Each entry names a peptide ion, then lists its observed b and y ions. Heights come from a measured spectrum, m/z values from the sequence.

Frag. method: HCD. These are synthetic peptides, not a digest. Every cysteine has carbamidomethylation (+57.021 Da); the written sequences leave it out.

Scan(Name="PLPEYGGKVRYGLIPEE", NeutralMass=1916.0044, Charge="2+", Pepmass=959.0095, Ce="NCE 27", ms2={374.156: (100, "y3"), 853.941: (100, "y15^2+"), 772.435: (23, "b14^2+"), 1543.863: (23, "b14"), 211.144: (14, "b2"), 1317.716: (14, "y12"), 715.893: (9, "b13^2+"), 885.483: (9, "b16^2+"), 910.483: (9, "y16^2+"), 1706.875: (9, "y15"), 148.060: (5, "y1"), 487.240: (5, "y4"), 740.893: (5, "y13^2+"), 976.510: (5, "y8"), 1480.779: (5, "y13")})

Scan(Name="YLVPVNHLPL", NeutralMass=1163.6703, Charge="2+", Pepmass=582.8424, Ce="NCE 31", ms2={277.155: (100, "b2"), 789.462: (32, "y7"), 229.155: (27, "y2"), 395.235: (17, "y7^2+"), 888.530: (8, "y8"), 444.769: (7, "y8^2+"), 376.223: (6, "b3"), 936.530: (3, "b8"), 132.102: (2, "y1"), 342.239: (2, "y3"), 593.341: (2, "y5"), 823.446: (2, "b7"), 479.298: (1, "y4")})

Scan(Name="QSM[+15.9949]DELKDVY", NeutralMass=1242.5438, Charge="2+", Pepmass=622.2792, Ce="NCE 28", ms2={182.081: (100, "y1"), 482.208: (23, "b8^2+"), 524.271: (22, "y4"), 963.409: (21, "b8"), 216.098: (15, "b2"), 1028.460: (15, "y8"), 531.742: (14, "b9^2+"), 281.150: (13, "y2"), 881.425: (13, "y7"), 1062.477: (13, "b9"), 637.356: (12, "y5"), 1115.493: (12, "y9"), 558.250: (9, "y9^2+")})

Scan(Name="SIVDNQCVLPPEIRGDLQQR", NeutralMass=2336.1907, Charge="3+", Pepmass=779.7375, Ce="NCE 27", ms2={654.855: (100, "y11^2+"), 840.946: (30, "y14^2+"), 711.397: (27, "y12^2+"), 1019.510: (21, "y17^2+"), 760.931: (18, "y13^2+"), 201.123: (13, "b2"), 1069.045: (11, "y18^2+"), 904.975: (8, "y15^2+"), 961.997: (8, "y16^2+"), 606.328: (5, "y10^2+"), 300.192: (4, "b3"), 493.281: (4, "y8^2+"), 415.219: (3, "b4"), 544.320: (3, "y4"), 657.320: (3, "b6"), 529.262: (2, "b5"), 916.419: (2, "b8"), 1029.503: (2, "b9"), 817.351: (1, "b7")})

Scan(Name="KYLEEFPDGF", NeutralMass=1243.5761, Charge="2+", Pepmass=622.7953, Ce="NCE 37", ms2={166.086: (100, "y1"), 435.187: (41, "y4"), 223.108: (35, "y2"), 810.403: (28, "b6"), 663.335: (20, "b5"), 405.250: (12, "b3"), 582.256: (10, "y5"), 534.292: (8, "b4"), 338.135: (7, "y3"), 292.166: (4, "b2"), 1022.483: (3, "b8")})

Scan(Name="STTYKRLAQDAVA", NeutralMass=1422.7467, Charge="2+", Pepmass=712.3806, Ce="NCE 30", ms2={618.323: (100, "b11^2+"), 667.857: (77, "b12^2+"), 582.804: (75, "b10^2+"), 1235.674: (26, "y11"), 189.087: (18, "b2"), 525.291: (17, "b9^2+"), 189.123: (14, "y2"), 921.515: (12, "b8"), 1164.601: (11, "b10"), 843.468: (10, "y8"), 971.563: (9, "y9"), 1049.574: (9, "b9"), 737.394: (7, "b6"), 850.478: (6, "b7"), 1134.627: (6, "y10"), 290.135: (4, "b3"), 567.817: (4, "y10^2+"), 453.198: (3, "b4"), 668.865: (3, "y12^2+"), 260.160: (2, "y3"), 461.261: (2, "b8^2+")})

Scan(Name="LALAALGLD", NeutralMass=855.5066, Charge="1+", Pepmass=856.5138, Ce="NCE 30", ms2={440.287: (100, "b5"), 369.250: (58, "b4"), 610.392: (36, "b7"), 298.213: (33, "b3"), 185.128: (23, "b2"), 417.234: (16, "y4"), 553.371: (14, "b6"), 304.150: (10, "y3"), 247.129: (8, "y2"), 488.271: (7, "y5"), 723.476: (3, "b8"), 559.309: (2, "y6"), 672.393: (1, "y7")})

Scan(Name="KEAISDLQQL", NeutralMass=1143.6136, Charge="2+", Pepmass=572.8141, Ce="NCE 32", ms2={644.325: (100, "b6"), 757.409: (64, "b7"), 885.468: (48, "b8"), 442.266: (29, "b4"), 260.160: (20, "y2"), 132.102: (14, "y1"), 258.145: (13, "b2"), 329.182: (11, "b3"), 529.298: (10, "b5"), 1013.526: (9, "b9"), 379.208: (7, "b7^2+"), 887.483: (4, "y8"), 322.666: (3, "b6^2+")})

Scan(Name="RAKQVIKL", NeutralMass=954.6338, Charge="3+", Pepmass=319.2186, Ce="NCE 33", ms2={356.240: (100, "b3"), 260.197: (88, "y2"), 228.146: (86, "b2"), 132.102: (38, "y1"), 484.299: (35, "b4"), 583.367: (30, "b5"), 373.281: (24, "y3"), 242.653: (21, "b4^2+"), 292.187: (17, "b5^2+"), 696.452: (9, "b6"), 178.624: (5, "b3^2+")})

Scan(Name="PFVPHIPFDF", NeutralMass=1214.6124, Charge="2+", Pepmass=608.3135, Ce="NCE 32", ms2={245.128: (100, "b2"), 525.234: (69, "y4"), 691.393: (48, "b6"), 578.309: (44, "b5"), 166.086: (26, "y1"), 872.430: (24, "y7"), 344.197: (20, "b3"), 281.113: (16, "y2"), 638.318: (14, "y5"), 971.499: (13, "y8"), 346.200: (11, "b6^2+"), 525.774: (11, "b9^2+"), 289.658: (10, "b5^2+"), 428.182: (9, "y3"), 1118.567: (8, "y9"), 1050.541: (6, "b9"), 775.377: (5, "y6"), 935.514: (5, "b8"), 394.726: (4, "b7^2+"), 441.250: (4, "b4"), 468.261: (3, "b8^2+"), 788.445: (2, "b7")})

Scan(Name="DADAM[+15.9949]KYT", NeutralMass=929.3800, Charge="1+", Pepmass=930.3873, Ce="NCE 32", ms2={373.135: (100, "b4"), 302.098: (56, "b3"), 411.224: (55, "y3"), 520.171: (55, "b5"), 811.329: (39, "b7"), 187.071: (18, "b2"), 558.259: (18, "y4"), 629.296: (12, "y5"), 648.266: (12, "b6")})

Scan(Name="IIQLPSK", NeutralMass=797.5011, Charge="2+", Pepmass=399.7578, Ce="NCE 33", ms2={331.198: (100, "y3"), 444.282: (35, "y4"), 147.113: (17, "y1"), 234.145: (17, "y2"), 227.175: (16, "b2")})

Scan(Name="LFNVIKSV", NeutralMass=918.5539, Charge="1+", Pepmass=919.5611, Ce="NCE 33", ms2={375.203: (100, "b3"), 474.271: (42, "b4"), 261.160: (22, "b2"), 333.213: (17, "y3"), 802.482: (7, "b7"), 587.355: (5, "b5"), 659.409: (2, "y6")})

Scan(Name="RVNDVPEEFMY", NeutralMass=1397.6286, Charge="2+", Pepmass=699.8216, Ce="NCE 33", ms2={939.453: (100, "b8"), 584.315: (60, "b5"), 1086.521: (56, "b9"), 485.247: (42, "b4"), 810.410: (23, "b7"), 182.081: (16, "y1"), 313.122: (15, "y2"), 1217.562: (8, "b10"), 815.328: (4, "y6"), 341.188: (2, "b6^2+"), 470.230: (2, "b8^2+"), 370.220: (1, "b3")})